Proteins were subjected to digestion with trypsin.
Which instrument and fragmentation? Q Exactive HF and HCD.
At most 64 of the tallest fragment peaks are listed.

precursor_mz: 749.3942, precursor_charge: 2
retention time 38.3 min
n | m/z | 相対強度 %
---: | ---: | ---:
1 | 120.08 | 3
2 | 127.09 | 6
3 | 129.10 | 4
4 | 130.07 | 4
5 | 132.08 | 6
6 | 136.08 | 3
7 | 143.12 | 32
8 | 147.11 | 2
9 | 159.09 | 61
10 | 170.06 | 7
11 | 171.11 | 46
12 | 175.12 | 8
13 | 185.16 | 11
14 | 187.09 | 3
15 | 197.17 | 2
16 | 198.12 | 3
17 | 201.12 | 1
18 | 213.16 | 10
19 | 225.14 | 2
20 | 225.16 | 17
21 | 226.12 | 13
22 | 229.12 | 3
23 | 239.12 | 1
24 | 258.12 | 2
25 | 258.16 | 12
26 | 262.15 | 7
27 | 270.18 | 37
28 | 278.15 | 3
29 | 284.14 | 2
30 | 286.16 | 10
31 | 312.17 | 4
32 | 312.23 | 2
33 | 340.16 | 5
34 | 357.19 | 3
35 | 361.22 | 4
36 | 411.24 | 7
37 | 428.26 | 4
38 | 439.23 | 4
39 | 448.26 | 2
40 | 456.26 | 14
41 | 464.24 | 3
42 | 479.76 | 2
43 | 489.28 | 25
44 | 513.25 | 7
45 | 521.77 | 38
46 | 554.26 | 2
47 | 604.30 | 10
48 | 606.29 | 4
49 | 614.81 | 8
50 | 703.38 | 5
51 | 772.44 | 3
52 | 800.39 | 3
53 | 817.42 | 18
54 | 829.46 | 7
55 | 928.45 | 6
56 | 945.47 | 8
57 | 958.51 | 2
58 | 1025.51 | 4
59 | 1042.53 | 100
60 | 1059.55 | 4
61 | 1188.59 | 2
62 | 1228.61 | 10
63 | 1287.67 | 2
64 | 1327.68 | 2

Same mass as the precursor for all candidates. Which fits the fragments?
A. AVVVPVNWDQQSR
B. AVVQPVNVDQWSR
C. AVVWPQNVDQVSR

C; AVVWPQNVDQVSR.

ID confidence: 0.99
Peak annotations:
143.12,a2
159.09,imm(W)
171.11,b2
175.12,y1
198.12,int PQ-CO
226.12,int PQ
258.16,int VW-CO
262.15,y2
270.18,b3
284.14,int WP
286.16,int VW
340.16,int PQN
361.22,y3
428.26,a4
439.23,int PQNV
456.26,b4
464.24,y8-H2O 2+
489.28,y4
513.25,y9-NH3 2+
521.77,y9 2+
554.26,int PQNVD
604.30,y5
606.29,y10-NH3 2+
614.81,y10 2+
703.38,y6
800.39,y7-NH3
817.42,y7
928.45,y8-NH3
945.47,y8
1025.51,y9-NH3
1042.53,y9
1228.61,y10
1327.68,y11